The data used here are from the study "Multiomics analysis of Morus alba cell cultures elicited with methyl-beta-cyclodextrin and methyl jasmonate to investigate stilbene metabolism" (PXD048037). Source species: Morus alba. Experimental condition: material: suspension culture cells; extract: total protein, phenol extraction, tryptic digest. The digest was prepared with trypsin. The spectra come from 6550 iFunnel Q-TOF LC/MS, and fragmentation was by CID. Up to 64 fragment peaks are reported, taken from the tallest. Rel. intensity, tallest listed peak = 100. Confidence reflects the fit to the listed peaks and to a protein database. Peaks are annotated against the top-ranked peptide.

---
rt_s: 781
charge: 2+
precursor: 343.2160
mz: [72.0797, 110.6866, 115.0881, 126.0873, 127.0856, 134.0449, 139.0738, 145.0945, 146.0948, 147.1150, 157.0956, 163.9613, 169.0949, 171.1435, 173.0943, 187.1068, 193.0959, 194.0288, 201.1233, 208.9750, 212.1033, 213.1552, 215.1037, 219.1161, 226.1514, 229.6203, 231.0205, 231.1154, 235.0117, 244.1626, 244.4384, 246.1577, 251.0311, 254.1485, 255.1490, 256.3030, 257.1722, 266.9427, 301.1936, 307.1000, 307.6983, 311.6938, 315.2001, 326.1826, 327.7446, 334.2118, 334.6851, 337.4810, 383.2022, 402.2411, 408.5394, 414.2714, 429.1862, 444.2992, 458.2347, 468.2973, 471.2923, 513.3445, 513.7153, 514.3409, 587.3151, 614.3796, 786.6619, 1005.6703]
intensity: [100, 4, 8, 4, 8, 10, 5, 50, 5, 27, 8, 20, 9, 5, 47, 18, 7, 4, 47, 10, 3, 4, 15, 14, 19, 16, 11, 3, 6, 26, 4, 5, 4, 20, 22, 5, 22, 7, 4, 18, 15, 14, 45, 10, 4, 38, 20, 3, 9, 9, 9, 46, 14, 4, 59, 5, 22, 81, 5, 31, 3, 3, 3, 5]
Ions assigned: imm V at 72.0797 | y5 at 513.3445 | a2 at 145.0945 | internal-TV at 201.1233 | b2 at 173.0943 | y4 at 414.2714 | y3 at 315.2001 | precursor-H2O^2 at 334.2118 | y1 at 147.1150 | y2 at 244.1626 | y5^2 at 257.1722 | b3-H2O at 254.1485 | y6^2 at 307.6983 | y6 at 614.3796
Proposed peptide: ATVVAPK [98%]
Precursor neutral mass: 684.417 Da; Specificity: one end was not made by the enzyme; Residues the ladder does not order: none